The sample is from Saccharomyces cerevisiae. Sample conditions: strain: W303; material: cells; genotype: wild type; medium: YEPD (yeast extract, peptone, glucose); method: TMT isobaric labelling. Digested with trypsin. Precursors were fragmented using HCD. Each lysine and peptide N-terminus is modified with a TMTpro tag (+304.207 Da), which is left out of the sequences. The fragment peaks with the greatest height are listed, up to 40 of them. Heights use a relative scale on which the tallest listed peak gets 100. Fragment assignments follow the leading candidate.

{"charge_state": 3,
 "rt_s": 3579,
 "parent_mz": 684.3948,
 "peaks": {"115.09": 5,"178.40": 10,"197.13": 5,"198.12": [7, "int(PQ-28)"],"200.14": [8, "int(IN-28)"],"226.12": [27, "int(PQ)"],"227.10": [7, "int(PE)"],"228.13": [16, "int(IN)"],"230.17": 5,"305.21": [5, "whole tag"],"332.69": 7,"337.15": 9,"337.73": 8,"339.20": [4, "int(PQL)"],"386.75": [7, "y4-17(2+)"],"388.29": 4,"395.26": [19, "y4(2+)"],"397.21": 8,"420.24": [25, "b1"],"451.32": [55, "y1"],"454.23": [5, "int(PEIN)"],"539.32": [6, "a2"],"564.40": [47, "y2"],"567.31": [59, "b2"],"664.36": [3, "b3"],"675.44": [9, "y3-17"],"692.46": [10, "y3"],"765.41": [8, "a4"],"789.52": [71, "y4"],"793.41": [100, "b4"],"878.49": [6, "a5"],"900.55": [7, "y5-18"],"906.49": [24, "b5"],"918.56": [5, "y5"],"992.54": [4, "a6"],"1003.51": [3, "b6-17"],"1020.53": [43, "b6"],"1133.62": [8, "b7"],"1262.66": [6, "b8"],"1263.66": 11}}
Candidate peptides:
1. DFPEINIEPQLK | secure
Molecular formula: C82[13C]14H153N17[15N]4O27
Theoretical neutral mass: 2050.1596 Da
Share of listed intensity explained: 90%
Bond coverage: 11 of 11
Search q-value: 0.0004
Protein match: Probable electron transfer flavoprotein subunit beta (CIR1, P42940)
Position in protein: 218-229
Order taken from the database: none